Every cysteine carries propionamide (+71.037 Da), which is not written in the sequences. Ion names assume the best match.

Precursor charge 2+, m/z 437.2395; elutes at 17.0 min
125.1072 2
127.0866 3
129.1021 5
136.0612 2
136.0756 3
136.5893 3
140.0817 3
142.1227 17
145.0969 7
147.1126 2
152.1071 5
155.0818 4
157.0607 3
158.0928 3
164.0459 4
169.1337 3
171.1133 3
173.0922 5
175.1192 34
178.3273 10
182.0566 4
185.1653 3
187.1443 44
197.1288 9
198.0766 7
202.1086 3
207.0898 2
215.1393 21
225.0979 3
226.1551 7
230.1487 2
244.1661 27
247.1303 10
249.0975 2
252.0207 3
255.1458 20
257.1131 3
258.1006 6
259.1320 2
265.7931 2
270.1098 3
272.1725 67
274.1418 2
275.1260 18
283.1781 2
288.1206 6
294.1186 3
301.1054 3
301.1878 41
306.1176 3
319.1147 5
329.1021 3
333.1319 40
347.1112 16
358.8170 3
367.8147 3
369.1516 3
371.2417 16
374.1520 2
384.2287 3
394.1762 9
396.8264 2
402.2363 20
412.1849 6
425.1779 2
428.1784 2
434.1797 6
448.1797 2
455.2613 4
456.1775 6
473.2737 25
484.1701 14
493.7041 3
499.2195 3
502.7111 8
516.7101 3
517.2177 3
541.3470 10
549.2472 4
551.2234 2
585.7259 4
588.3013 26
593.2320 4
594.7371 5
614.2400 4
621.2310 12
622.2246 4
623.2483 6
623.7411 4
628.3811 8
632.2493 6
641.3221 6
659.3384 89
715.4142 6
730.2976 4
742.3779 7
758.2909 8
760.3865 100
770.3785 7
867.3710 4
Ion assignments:
y1 +K 147.1126
y2 +P 244.1661
y3 +G 301.1878
y4 +T 402.2363
y5 +A 473.2737
y6 +D 588.3013
y7 +A 659.3384
y8 +T 760.3865
b2 +IT 215.1393
y1-18 129.1021
y2-18 226.1551
y3-18 283.1781
y4-18 384.2287
y5-18 455.2613
y7-18 641.3221
y8-18 742.3779
b2-18 197.1288
a2 187.1443
internal-GP-28 127.0866
internal-TA-28 145.0969
internal-GP 155.0818
internal-TA 173.0922
internal-TAD-18 270.1098
internal-TAD 288.1206
Sequence: ITADATGPK
Confidence: 99%
Runners-up: none
Molecular formula: C37H64N10O14
Precursor error: +4.7 ppm
Intensity explained: 47%
Bonds covered: 8 of 8
Cleavage: one end was not made by the enzyme
Order not shown by the fragments: none

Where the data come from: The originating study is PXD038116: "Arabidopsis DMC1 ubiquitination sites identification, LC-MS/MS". In vitro ubiquitinated recombinant DMC1 reduced with DTT, alkylated with acrylamide, FASP trypsin digestion; nanoLC (EASY-nLC 1200, C18) on Orbitrap Fusion Lumos, data-dependent HCD MS/MS. Recorded for this sample: organism: Arabidopsis thaliana; material: recombinant DMC1 protein purified from Escherichia coli; treatment: in vitro ubiquitination assay. Proteins were cut into peptides with trypsin. Mass spectrometer used: Orbitrap Fusion Lumos.